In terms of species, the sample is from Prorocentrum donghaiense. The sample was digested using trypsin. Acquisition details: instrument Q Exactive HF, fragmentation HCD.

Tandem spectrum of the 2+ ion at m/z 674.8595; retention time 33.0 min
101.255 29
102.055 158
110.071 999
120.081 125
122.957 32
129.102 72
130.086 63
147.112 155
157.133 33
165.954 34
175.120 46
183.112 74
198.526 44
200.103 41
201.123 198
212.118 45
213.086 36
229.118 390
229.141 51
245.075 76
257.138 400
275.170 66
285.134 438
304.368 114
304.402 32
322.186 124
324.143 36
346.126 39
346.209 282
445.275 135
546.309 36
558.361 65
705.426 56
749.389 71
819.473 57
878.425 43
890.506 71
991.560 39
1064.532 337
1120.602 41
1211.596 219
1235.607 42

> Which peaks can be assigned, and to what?
147.112 y1 | 275.170 y2 | 346.209 y3 | 445.275 y4 | 558.361 y5 | 705.426 y6 | 819.473 y7 | 890.506 y8 | 991.560 y9 | 1120.602 y10 | 1235.607 y11 | 229.118 b2 | 129.102 y1-H2O | 130.086 y1-NH3 | 201.123 a2 | 346.126 DET internal | 102.055 imm E | 120.081 imm F

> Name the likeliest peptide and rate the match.
1. IDETANFLVAQK: 99%

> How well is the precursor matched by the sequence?
From the calculated m/z, 674.8590, an error of +0.8 ppm follows.